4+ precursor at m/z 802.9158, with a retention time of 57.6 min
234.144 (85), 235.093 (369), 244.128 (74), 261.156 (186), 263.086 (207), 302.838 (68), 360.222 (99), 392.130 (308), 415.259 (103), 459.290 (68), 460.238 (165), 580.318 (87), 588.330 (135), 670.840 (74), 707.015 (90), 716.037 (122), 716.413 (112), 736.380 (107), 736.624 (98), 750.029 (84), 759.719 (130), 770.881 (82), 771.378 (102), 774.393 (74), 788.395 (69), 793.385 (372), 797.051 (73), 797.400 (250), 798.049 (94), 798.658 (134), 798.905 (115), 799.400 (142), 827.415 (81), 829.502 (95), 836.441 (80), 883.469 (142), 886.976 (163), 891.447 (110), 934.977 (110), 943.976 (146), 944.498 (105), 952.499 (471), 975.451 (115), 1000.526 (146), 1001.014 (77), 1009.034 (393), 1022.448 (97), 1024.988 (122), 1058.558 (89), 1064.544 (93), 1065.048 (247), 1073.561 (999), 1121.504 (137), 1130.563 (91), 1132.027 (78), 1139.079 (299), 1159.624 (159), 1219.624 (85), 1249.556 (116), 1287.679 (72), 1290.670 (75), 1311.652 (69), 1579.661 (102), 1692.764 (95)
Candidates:
1) KDRKP(ox)LQEDDVAEIQHAEEFLIKPESK | speculative, 35%
2) other | fair, 65%
Annotated peaks:
234.144  y2
244.128  b2
460.238  y4
588.330  y5
670.840  b11++
707.015  b18+++
750.029  b19+++
770.881  b13++
771.378  b13++ isotope
798.658  precursor-NH3++++
798.905  precursor-NH3++++ isotope
827.415  b14++
891.447  b15++
934.977  y16++
1290.670  y11

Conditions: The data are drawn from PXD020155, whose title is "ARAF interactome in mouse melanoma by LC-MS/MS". The sample was taken from Mus musculus. Recorded for this sample: strain: NRAS-mutated mouse melanoma cells; material: cultured melanoma cells; medium: HAM F-12 with 10% fetal bovine serum; extract: anti-ARAF immunoprecipitation, on-bead tryptic digest. The sample was digested using trypsin. Note that the data were acquired on Q Exactive HF-X with HCD fragmentation.